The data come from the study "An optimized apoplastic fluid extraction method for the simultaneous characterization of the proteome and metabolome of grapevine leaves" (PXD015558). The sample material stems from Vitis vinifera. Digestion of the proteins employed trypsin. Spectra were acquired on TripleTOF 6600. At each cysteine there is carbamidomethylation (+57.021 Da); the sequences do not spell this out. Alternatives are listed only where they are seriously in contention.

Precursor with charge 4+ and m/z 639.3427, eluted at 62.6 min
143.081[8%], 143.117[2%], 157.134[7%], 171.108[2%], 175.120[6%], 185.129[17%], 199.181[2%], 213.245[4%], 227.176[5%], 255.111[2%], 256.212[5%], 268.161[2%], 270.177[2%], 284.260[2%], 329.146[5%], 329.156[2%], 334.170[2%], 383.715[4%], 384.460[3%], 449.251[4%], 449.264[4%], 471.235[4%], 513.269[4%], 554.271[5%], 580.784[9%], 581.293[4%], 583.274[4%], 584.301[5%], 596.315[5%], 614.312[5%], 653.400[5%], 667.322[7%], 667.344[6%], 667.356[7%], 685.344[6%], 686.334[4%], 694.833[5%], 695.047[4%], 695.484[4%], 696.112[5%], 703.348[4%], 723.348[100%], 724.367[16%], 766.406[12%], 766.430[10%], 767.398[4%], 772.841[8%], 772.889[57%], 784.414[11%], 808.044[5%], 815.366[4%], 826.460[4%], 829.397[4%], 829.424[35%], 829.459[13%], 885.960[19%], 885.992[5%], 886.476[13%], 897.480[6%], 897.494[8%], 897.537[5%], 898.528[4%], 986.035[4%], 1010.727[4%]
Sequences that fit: {"IAAAADATVLIVGIDQSIEAEGRDR": 0.99}
PTMs: none
Monoisotopic mass: 2553.3398 Da
Precursor error: +0.7 ppm
Bonds covered: 12 of 24
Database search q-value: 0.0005
Observed mass: 2553.342 Da
Fragment matches:
143.081[8%] int AA, 143.117[2%] int GI-CO, 157.134[7%] a2, 171.108[2%] int GI, 175.120[6%] y1, 185.129[17%] b2, 199.181[2%] int LI-CO, 213.245[4%] ?, 227.176[5%] int LI, 255.111[2%] ?, 256.212[5%] ?, 268.161[2%] ?, 270.177[2%] int IVG, 284.260[2%] ?, 329.146[5%] int AAAD, 329.156[2%] int GRD, 334.170[2%] ?, 383.715[4%] ?, 384.460[3%] ?, 449.251[4%] ?, 449.264[4%] ?, 471.235[4%] ?, 513.269[4%] b6, 554.271[5%] ?, 580.784[9%] y10^2, 581.293[4%] y10^2+i, 583.274[4%] ?, 584.301[5%] b7, 596.315[5%] ?, 614.312[5%] y5-H2O, 653.400[5%] ?, 667.322[7%] ?, 667.344[6%] b8-H2O, 667.356[7%] ?, 685.344[6%] b8, 686.334[4%] y6-NH3, 694.833[5%] y12^2, 695.047[4%] ?, 695.484[4%] ?, 696.112[5%] ?, 703.348[4%] y6, 723.348[100%] y13^2, 724.367[16%] ?, 766.406[12%] b9-H2O, 766.430[10%] ?, 767.398[4%] b9-H2O+i, 772.841[8%] ?, 772.889[57%] y14^2, 784.414[11%] b9, 808.044[5%] ?, 815.366[4%] y7-NH3, 826.460[4%] ?, 829.397[4%] ?, 829.424[35%] y15^2, 829.459[13%] ?, 885.960[19%] y16^2, 885.992[5%] ?, 886.476[13%] y16^2+i, 897.480[6%] ?, 897.494[8%] b10, 897.537[5%] ?, 898.528[4%] ?, 986.035[4%] y18^2, 1010.727[4%] ?